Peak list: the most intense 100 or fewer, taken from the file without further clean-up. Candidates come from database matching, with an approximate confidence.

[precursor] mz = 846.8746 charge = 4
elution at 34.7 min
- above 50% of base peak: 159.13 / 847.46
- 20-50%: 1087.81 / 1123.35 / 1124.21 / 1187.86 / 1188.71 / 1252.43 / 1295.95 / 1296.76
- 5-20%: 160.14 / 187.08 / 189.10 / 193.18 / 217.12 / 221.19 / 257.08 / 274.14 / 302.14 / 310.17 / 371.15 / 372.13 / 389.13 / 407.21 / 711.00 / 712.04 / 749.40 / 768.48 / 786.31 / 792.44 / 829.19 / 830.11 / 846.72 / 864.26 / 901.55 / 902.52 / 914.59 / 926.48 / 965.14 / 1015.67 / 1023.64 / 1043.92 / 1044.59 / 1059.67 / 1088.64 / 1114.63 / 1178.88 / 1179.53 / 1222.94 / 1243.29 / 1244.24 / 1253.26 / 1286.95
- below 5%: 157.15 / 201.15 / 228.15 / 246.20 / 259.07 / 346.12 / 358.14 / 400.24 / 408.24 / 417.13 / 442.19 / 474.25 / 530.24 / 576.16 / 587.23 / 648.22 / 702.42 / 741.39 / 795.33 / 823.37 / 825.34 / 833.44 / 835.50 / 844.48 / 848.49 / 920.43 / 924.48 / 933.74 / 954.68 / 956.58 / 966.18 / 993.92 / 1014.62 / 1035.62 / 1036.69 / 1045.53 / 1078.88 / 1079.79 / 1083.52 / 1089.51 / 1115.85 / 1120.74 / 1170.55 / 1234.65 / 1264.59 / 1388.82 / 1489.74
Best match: GYWSDWSEEASGTTYEDRPSRPPSFWYK
Probability correct: 99%
Competing matches: none
PTMs: none
Chemical formula: C155H206N38O49
Calculated monoisotopic mass: 3383.4796 Da
Error: -3.0 ppm
Matched intensity: 45%
Bond coverage: 16 of 27
Source protein: Interleukin-6 receptor subunit beta (Il6st, Q00560)
Protein's organism: Mus musculus
Measured neutral mass: 3383.469 Da
Order not fixed by the main ion series: G1-Y2, S4-D5, Y15-D17, P19-R21, P22-W26, Y27-K28
Fragment matches: immonium W (159.13), y19^2+ (1123.35), y18^2+ (1087.81), y22^2+ (1295.95), y20^2+ (1187.86), y21^2+ (1252.43), a2 (193.18), y11^2+ (711.00), b3-H2O (389.13), y17^2+ (1043.92), y21-H2O^3+ (829.19), y20^3+ (792.44), y20-H2O^2+ or y20-NH3^2+ (1178.88), b7-H2O or y22^3+ (864.26), y16^2+ (1015.67), b3 (407.21), y14^2+ (914.59), y2 (310.17), b2 (221.19), y15^2+ (965.14), y10 (1264.59), y7 (924.48), y23^2+ (1388.82), y25^2+ (1489.74), b6 (795.33)

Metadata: Species sampled: Mus musculus. Recorded for this sample: material: pancreatic cancer cells; genotype: wild type (parental); extract: cell surface biotinylation enrichment. The peptides result from digestion with trypsin. Instrument: Orbitrap Fusion Lumos; fragmentation: HCD. Expect fragment mass errors of up to 0.5 m/z.